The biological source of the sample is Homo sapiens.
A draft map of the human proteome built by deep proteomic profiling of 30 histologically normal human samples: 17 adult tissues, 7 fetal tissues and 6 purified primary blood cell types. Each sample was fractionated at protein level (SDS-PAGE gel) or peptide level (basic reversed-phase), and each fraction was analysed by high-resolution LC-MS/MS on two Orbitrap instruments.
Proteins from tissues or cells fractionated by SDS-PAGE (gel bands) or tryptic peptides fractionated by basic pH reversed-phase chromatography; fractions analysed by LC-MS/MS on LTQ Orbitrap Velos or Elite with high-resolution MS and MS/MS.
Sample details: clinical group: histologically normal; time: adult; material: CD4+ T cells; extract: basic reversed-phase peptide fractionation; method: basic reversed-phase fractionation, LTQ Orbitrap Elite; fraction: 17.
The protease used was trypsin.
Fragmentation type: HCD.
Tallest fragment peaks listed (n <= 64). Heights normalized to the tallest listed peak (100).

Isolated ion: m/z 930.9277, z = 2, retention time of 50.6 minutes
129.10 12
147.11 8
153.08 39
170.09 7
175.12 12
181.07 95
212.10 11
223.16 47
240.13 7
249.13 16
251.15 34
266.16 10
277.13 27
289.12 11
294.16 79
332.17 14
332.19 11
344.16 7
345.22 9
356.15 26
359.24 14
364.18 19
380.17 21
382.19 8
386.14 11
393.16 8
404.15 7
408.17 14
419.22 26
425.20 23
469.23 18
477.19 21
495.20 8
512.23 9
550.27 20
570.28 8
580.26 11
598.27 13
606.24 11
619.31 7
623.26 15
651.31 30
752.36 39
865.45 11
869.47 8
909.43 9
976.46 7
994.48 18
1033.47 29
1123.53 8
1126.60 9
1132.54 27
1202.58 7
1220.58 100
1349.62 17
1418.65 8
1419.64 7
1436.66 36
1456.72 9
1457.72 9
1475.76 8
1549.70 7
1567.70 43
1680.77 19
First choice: [+43.0058]-HIMSEPEEITTMSGQK
Match probability: 0.99
Formula: C76H125N21O29S2
Calculated mass: 1859.8393 Da
Precursor error: +0.8 ppm
Species: Homo sapiens
Residues the ladder does not order: G14-Q15
Labelled peaks:
ion	m/z
y(1)-H2O	129.10
y(1)	147.11
a(1)	153.08
b(1)	181.07
a(2)	266.16
b(2)	294.16
y(3)	332.19
int(EPE)	356.15
y(4)	419.22
b(3)	425.20
int(PEEI)	469.23
b(4)	512.23
y(5)	550.27
int(PEEIT)	570.28
b(5)-H2O	623.26
y(6)	651.31
y(7)	752.36
y(8)	865.45
y(9)	994.48
y(10)	1123.53
y(11)-H2O	1202.58
y(11)	1220.58
y(12)	1349.62
y(13)-H2O	1418.65
y(13)-NH3	1419.64
y(13)	1436.66
y(14)-H2O	1549.70
y(14)	1567.70
y(15)	1680.77